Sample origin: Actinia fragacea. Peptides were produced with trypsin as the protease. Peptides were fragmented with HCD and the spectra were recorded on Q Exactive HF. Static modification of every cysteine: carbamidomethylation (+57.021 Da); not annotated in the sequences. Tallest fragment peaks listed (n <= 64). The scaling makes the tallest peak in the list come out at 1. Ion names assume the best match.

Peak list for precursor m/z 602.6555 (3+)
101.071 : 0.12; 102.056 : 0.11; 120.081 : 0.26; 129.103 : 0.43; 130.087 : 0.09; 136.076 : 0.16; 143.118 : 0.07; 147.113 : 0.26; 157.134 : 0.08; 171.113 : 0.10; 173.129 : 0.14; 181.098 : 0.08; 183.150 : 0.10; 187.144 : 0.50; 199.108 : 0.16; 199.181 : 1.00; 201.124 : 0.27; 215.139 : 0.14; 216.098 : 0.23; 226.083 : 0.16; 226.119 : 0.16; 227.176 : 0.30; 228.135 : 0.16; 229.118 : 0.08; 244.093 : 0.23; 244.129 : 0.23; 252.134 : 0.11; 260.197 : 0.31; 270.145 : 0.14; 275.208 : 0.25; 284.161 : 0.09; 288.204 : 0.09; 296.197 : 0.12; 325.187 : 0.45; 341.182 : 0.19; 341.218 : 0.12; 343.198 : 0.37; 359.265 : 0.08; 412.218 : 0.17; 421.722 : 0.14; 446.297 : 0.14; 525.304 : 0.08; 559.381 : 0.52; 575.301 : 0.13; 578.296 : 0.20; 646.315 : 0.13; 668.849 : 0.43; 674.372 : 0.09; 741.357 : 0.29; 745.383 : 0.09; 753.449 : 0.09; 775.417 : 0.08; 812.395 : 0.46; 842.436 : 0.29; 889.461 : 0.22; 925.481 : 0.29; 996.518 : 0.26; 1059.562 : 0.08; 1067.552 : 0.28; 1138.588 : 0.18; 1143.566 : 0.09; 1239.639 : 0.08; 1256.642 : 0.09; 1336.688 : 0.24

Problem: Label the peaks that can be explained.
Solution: y1 (147.113), y2 (275.208), y5 (578.296), y6 (741.357), y7 (812.395), y8 (925.481), y9 (996.518), y10 (1067.552), y11 (1138.588), y12 (1239.639), y13 (1336.688), y13^2 (668.849), b2 (227.176), b3 (341.218), y1-18 (129.103), y1-17 (130.087), y4-18^2 (252.134), a2 (199.181), int TAA-18 (226.119), int TAA (244.129), int PTA (270.145), int PTAA (341.182), int PTAAA (412.218), int PTAAAI (525.304), imm E (102.056), imm Y (136.076)

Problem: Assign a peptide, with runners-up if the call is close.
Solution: IINEPTAAAIAYGMDKK 0.99

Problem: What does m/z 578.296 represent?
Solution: m/z 578.296, ion y5, the last 5 residues (GMDKK), charge 1+.

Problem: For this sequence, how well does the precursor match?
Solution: +3.0 ppm, based on a calculated m/z of 602.6537.

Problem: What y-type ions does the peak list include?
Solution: y1, y2, y5, y6, y7, y8, y9, y10, y11, y12 and y13.

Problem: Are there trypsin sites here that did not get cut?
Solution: Missed cleavage count: 1; located after K16.